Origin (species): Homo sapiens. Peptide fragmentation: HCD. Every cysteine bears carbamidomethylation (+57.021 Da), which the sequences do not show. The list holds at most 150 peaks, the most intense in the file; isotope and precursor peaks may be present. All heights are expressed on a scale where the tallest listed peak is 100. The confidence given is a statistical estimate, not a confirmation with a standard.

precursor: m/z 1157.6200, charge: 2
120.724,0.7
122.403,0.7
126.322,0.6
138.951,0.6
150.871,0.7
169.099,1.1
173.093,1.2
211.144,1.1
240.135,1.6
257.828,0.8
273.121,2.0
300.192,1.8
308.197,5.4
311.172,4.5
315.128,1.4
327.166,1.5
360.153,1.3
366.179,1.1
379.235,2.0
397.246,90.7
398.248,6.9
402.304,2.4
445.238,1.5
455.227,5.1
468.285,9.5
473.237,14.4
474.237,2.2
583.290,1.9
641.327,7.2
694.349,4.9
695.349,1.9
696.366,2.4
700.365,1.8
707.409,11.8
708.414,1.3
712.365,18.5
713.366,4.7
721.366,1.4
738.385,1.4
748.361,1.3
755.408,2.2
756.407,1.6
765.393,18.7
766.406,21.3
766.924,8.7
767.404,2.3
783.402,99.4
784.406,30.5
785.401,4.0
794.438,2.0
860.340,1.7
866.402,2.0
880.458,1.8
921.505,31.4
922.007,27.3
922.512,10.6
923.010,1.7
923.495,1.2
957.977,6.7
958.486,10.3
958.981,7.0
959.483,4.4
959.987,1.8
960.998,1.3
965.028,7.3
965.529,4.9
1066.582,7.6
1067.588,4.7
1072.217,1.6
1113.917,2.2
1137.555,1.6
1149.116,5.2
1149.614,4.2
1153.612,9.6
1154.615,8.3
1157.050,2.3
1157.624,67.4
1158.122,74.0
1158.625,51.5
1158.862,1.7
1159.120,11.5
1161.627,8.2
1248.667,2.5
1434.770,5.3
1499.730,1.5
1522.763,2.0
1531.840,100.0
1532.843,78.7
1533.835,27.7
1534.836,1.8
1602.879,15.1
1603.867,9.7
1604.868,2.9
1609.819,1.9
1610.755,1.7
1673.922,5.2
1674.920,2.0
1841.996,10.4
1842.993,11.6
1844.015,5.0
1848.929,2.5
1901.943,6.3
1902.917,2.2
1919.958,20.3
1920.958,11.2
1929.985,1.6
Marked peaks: 1066.582 is y10 | 1153.612 is y11 | 1434.770 is y14 | 1602.879 is y16 | 1673.922 is y17 | 1841.996 is y19 | 921.505 is y19++ | 965.028 is y20++ | 273.121 is b3 | 473.237 is b5 | 641.327 is b7 | 712.365 is b8 | 783.402 is b9 | 880.458 is b10 | 1161.627 is b13 | 1248.667 is b14 | 1531.840 is b17 | 766.406 is y7-NH3 | 455.227 is b5-H2O | 694.349 is b8-H2O | 765.393 is b9-H2O | 1848.929 is b20-H2O | 755.408 is a9 | 1149.116 is p-NH3++ | 1157.624 is p++ | 169.099 is int PA | 211.144 is int PL | 240.135 is int PAA | 308.197 is int PPL | 311.172 is int PAAA | 327.166 is int SPAA | 379.235 is int APPL | 474.237 is b5 isotope | 695.349 is b8-H2O isotope | 713.366 is b8 isotope | 756.407 is a9 isotope | 767.404 is y7-NH3 isotope | 784.406 is b9 isotope | 922.007 is y19++ isotope | 922.512 is y19++ 2nd isotope | 923.010 is y19++ 3rd isotope | 965.529 is y20++ isotope | 1067.588 is y10 isotope | 1149.614 is p-NH3++ isotope | 1154.615 is y11 isotope | 1158.122 is p++ isotope | 1158.625 is p++ 2nd isotope | 1159.120 is p++ 3rd isotope | 1532.843 is b17 isotope | 1533.835 is b17 2nd isotope | 1534.836 is b17 3rd isotope | 1674.920 is y17 isotope | 1842.993 is y19 isotope
ID: SGQLSPAAAPPLASPSVFTSTLSK, high
PTMs: none
Molecular formula: C103H168N26O34
Intensity explained: 76%
Source protein: Rho GTPase-activating protein 44 (ARHGAP44, Q17R89)
Location: 702-725